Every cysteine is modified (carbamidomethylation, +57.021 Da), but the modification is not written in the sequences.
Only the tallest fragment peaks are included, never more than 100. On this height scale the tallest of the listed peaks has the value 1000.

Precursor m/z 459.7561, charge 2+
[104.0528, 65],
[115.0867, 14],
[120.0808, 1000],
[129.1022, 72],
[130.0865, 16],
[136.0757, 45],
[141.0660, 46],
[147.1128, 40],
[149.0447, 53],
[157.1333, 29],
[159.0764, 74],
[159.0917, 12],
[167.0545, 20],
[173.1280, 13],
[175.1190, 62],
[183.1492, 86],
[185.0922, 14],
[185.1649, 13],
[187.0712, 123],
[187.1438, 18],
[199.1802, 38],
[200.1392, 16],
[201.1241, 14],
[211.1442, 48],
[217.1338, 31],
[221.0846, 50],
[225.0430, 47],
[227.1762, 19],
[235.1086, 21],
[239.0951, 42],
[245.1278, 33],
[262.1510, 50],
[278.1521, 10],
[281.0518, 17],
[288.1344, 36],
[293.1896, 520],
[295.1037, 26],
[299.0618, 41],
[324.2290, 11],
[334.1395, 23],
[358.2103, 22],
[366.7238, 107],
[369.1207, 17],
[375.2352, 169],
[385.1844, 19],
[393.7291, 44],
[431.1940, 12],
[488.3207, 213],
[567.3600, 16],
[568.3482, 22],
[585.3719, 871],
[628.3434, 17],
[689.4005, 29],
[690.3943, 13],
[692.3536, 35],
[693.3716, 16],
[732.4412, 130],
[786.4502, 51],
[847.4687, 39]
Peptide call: ADFPILSR (confidence 99%)
Modifications: none; Formula: C42H67N11O12; Calculated mass: 917.4971 Da; Bonds covered: 7 of 7; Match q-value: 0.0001; Order not shown by the fragments: none
Ion assignments: 120.08 F immonium, 159.08 a2, 173.13 int(LS-CO), 175.12 y1, 183.15 int(PI-CO), 187.07 b2, 199.18 int(IL-CO), 201.12 int(LS), 211.14 int(PI), 227.18 int(IL), 245.13 y2-NH3, 262.15 y2, 293.19 y5(2+), 324.23 int(PIL), 334.14 b3, 358.21 y3-NH3, 366.72 y6(2+), 375.24 y3, 431.19 b4, 488.32 y4, 567.36 y5-H2O, 568.35 y5-NH3, 585.37 y5, 732.44 y6, 847.47 y7

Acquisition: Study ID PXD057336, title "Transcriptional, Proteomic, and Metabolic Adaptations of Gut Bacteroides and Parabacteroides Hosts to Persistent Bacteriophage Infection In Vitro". Digest: trypsin. The mass spectrometer used was Orbitrap Exploris 480, with HCD as the fragmentation method.